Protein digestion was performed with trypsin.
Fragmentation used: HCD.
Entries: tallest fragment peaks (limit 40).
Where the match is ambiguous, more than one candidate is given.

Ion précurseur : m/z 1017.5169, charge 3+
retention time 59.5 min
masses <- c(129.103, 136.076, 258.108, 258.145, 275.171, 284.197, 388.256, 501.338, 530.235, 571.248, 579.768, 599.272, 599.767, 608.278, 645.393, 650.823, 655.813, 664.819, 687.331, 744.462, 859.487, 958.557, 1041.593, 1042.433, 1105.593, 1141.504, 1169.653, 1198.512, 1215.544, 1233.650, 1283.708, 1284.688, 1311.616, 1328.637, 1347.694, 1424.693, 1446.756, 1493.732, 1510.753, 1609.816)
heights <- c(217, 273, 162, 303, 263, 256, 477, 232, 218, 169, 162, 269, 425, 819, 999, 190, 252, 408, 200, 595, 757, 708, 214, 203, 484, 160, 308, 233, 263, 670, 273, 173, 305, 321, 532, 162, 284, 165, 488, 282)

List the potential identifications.
  QESKDVEENVGLIVYNGAM(ox)VDVGSLLQK | 99%

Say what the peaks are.
129.103 (y1-H2O) | 136.076 (imm. Y) | 258.108 (b2) | 258.145 (y2-NH3) | 275.171 (y2) | 284.197 (int GLI) | 388.256 (y3) | 501.338 (y4) | 530.235 (b9++) | 571.248 (b10-NH3++) | 579.768 (b10++) | 599.272 (b11-H2O++) | 599.767 (b11-NH3++) | 608.278 (b11++) | 645.393 (y6) | 655.813 (b12-H2O++) | 664.819 (b12++) | 687.331 (b6) | 744.462 (y7) | 859.487 (y8) | 958.557 (y9) | 1041.593 (y10-CH4SO) | 1042.433 (b9-NH3) | 1105.593 (y10) | 1141.504 (b10-NH3) | 1169.653 (y12-CH4SO) | 1198.512 (b11-NH3) | 1215.544 (b11) | 1233.650 (y12) | 1311.616 (b12-NH3) | 1328.637 (b12) | 1347.694 (y13) | 1424.693 (b13-NH3) | 1446.756 (y14-CH4SO) | 1493.732 (y14-NH3) | 1510.753 (y14) | 1609.816 (y15)